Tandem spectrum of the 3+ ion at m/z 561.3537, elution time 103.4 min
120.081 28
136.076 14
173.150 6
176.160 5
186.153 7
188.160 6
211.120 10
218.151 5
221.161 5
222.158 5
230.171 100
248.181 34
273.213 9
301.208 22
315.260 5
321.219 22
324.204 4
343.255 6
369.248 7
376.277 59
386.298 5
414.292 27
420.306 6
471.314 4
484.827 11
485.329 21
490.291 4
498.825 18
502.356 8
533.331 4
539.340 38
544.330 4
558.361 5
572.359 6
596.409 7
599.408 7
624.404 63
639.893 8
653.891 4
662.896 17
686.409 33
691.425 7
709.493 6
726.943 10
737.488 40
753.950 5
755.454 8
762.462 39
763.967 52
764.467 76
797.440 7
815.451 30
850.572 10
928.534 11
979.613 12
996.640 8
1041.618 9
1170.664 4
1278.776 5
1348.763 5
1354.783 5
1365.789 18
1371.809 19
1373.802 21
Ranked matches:
#1 [+229.1629]-AIARLIEFYK[+229.1629]: firm, 99%
Precursor error: +3.6 ppm
Explained intensity: 57%
Bonds covered: 9 of 9
Source protein: NADH dehydrogenase [ubiquinone] flavoprotein 1, mitochondrial (Ndufv1, Q91YT0)
Taxon: Mus musculus
Precursor neutral mass: 1681.039 Da
Residues whose order the peaks leave open: none
Identified fragments:
120.081 28 imm(F)
136.076 14 imm(Y)
173.150 6 ?
176.160 5 ?
186.153 7 ?
188.160 6 ?
211.120 10 ?
218.151 5 ?
221.161 5 ?
222.158 5 ?
230.171 100 whole tag
248.181 34 ?
273.213 9 a1
301.208 22 b1
315.260 5 ?
321.219 22 b4^2
324.204 4 ?
343.255 6 ?
369.248 7 b5-NH3^2
376.277 59 y1
386.298 5 a2
414.292 27 b2
420.306 6 ?
471.314 4 ?
484.827 11 ?
485.329 21 b3
490.291 4 ?
498.825 18 b7^2
502.356 8 ?
533.331 4 ?
539.340 38 y2
544.330 4 ?
558.361 5 ?
572.359 6 b8^2
596.409 7 ?
599.408 7 ?
624.404 63 b4-NH3
639.893 8 ?
653.891 4 b9^2
662.896 17 ?
686.409 33 y3
691.425 7 y9^2
709.493 6 ?
726.943 10 ?
737.488 40 b5-NH3
753.950 5 ?
755.454 8 ?
762.462 39 ?
763.967 52 ?
764.467 76 ?
797.440 7 y4-H2O
815.451 30 y4
850.572 10 b6-NH3
928.534 11 y5
979.613 12 b7-NH3
996.640 8 b7
1041.618 9 y6
1170.664 4 ?
1278.776 5 ?
1348.763 5 ?
1354.783 5 ?
1365.789 18 ?
1371.809 19 ?
1373.802 21 ?

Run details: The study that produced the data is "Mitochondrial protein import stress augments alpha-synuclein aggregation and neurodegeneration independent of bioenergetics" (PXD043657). Taxon: Mus musculus. Sample details: material: spinal cord, Triton X-100 insoluble fraction; extract: 0.5% Triton X-100 insoluble fraction. Peptides were produced with trypsin as the protease. The peptides were measured on Orbitrap Fusion Lumos.